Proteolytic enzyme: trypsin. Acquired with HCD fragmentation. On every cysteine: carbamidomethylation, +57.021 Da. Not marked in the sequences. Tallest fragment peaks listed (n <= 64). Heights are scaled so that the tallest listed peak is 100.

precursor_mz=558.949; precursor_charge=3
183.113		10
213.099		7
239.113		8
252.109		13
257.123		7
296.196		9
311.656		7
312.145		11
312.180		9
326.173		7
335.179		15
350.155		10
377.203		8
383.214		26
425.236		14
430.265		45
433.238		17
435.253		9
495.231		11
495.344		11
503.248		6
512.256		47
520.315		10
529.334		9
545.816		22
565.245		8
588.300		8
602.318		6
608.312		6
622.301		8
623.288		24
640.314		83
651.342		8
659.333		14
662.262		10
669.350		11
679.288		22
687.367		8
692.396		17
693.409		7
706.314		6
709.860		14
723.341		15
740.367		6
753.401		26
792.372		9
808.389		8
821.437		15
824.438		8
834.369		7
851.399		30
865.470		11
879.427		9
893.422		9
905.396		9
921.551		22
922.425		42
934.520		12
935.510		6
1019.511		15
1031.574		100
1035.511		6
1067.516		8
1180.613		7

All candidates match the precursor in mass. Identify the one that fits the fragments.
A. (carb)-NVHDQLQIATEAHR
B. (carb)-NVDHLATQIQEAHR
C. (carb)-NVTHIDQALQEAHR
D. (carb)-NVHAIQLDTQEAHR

The answer is (carb)-NVTHIDQALQEAHR, option C. Matched b and y ions per candidate: 5 for A, 12 for B, 18 for C and 7 for D.

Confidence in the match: 0.99
Fragment ions:
239.113 b2-H2O
257.123 b2
311.656 y5-H2O++
312.145 y5-NH3++
312.180 y2
377.203 y6++
383.214 y3
495.231 b4
512.256 y4
608.312 b5
622.301 y5-H2O
623.288 y5-NH3
640.314 y5
659.333 y11++
706.314 b6-NH3
709.860 y12++
723.341 b6
753.401 y6
824.438 y7
834.369 b7-NH3
851.399 b7
905.396 b8-NH3
922.425 b8
1035.511 b9
1067.516 y9
1180.613 y10